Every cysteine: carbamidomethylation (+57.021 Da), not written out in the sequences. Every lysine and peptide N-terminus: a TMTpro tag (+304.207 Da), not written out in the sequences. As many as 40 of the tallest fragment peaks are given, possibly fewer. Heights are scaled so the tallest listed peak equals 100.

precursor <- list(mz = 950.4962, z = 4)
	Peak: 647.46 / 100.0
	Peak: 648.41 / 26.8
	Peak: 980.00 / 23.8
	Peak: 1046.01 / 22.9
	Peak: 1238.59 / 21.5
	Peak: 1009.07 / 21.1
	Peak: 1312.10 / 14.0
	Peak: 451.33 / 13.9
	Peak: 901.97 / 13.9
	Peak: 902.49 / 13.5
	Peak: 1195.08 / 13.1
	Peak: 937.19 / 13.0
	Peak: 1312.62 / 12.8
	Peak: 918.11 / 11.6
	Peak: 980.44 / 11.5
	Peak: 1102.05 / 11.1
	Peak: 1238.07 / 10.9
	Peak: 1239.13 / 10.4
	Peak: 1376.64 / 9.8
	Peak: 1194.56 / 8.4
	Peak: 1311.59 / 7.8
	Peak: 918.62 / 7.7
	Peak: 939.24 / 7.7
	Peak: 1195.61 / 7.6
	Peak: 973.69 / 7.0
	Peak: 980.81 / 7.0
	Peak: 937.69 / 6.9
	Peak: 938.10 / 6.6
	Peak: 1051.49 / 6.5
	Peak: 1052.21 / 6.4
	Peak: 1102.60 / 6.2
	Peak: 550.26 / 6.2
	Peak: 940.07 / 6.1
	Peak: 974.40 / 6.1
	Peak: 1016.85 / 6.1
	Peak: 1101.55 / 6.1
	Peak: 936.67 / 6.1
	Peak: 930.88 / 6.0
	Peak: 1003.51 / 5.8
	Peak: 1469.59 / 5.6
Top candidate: WISLNTVALVTDNAVYHWSM[Oxidation]EGESQPVK [probable]
PTMs: oxidation on M20 | Chemical formula: C159[13C]14H266N38[15N]4O51S | Mass error: -0.7 ppm | Backbone bonds with an ion: 11 of 27 | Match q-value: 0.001 | Protein match: Clathrin heavy chain 1 (CLTC, Q00610) | Protein's organism: Homo sapiens
Fragment assignments:
	Peak: 647.46 / 100.0 y3
	Peak: 648.41 / 26.8 y3+i
	Peak: 980.00 / 23.8 n/a
	Peak: 1046.01 / 22.9 n/a
	Peak: 1238.59 / 21.5 b19(2+)
	Peak: 1009.07 / 21.1 n/a
	Peak: 1312.10 / 14.0 b20(2+)
	Peak: 451.33 / 13.9 y1
	Peak: 901.97 / 13.9 b14(2+)
	Peak: 902.49 / 13.5 n/a
	Peak: 1195.08 / 13.1 b18(2+)
	Peak: 937.19 / 13.0 n/a
	Peak: 1312.62 / 12.8 n/a
	Peak: 918.11 / 11.6 n/a
	Peak: 980.44 / 11.5 n/a
	Peak: 1102.05 / 11.1 b17(2+)
	Peak: 1238.07 / 10.9 n/a
	Peak: 1239.13 / 10.4 n/a
	Peak: 1376.64 / 9.8 b21(2+)
	Peak: 1194.56 / 8.4 n/a
	Peak: 1311.59 / 7.8 n/a
	Peak: 918.62 / 7.7 b5
	Peak: 939.24 / 7.7 n/a
	Peak: 1195.61 / 7.6 n/a
	Peak: 973.69 / 7.0 y6-H2O
	Peak: 980.81 / 7.0 n/a
	Peak: 937.69 / 6.9 n/a
	Peak: 938.10 / 6.6 n/a
	Peak: 1051.49 / 6.5 n/a
	Peak: 1052.21 / 6.4 n/a
	Peak: 1102.60 / 6.2 n/a
	Peak: 550.26 / 6.2 y2
	Peak: 940.07 / 6.1 n/a
	Peak: 974.40 / 6.1 n/a
	Peak: 1016.85 / 6.1 n/a
	Peak: 1101.55 / 6.1 n/a
	Peak: 936.67 / 6.1 n/a
	Peak: 930.88 / 6.0 n/a
	Peak: 1003.51 / 5.8 n/a
	Peak: 1469.59 / 5.6 b23(2+)

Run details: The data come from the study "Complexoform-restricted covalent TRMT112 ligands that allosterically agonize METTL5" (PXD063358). The sample was obtained from Homo sapiens. Sample conditions: strain: Ramos; material: cells; extract: streptavidin enrichment of probe-labelled proteins (protein-directed ABPP); method: TMT multiplex, MS3, Orbitrap; multiplexed conditions: DMSO or competitors FWG-1A, FWG-1B, FWG-2A, FWG-2B (50 µM, 3 h) followed by alkyne probes FWG-3A, FWG-3B, FWG-4A, FWG-4B (10 µM, 1 h); fraction: 10. Proteins were proteolysed with trypsin. These are CID spectra. The fragment scans are low resolution (about ±0.5 m/z).